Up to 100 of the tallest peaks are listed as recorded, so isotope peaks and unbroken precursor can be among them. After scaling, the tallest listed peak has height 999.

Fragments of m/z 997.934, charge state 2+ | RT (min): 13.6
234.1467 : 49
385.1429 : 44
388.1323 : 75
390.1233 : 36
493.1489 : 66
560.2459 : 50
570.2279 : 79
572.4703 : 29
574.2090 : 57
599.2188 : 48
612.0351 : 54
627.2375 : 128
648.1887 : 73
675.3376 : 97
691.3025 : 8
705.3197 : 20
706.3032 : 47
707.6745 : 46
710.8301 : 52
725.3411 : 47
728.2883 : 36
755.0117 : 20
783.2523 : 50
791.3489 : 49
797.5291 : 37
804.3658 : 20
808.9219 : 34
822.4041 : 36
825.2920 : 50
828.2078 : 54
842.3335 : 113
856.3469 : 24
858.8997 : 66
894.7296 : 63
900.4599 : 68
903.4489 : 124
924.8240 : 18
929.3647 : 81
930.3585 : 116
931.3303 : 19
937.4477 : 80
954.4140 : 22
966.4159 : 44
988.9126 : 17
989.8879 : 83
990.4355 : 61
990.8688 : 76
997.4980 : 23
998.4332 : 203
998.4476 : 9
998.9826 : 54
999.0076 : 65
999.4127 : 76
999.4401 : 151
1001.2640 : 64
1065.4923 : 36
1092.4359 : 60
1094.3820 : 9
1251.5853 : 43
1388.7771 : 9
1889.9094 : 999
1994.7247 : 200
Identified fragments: 234.1467 y(2), 385.1429 y(3), 570.2279 y(5), 627.2375 y(6), 728.2883 y(7), 842.3335 y(8), 929.3647 y(9), 1092.4359 y(10), 675.3376 b(6), 804.3658 b(7), 903.4489 b(8), 825.2920 y(8)-NH3
Possible peptides:
* VLVM(ox)DTEVYSNTGGQC(triox)SK 0.85
Mods: oxidation on M4 and trioxidation on C16
Chemical formula: C80H131N21O34S2
Backbone bonds with an ion: 10 of 17
Protein's organism: Akkermansia muciniphila

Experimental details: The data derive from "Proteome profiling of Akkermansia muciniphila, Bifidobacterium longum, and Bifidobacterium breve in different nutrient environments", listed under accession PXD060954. Biological source: Akkermansia muciniphila ATCC BAA-835. Experimental condition: strain: ATCC BAA-835; treatment: monoculture; medium: BHI base medium; material: cell pellet; time: 24 h. Protease: trypsin. Measured on timsTOF Pro.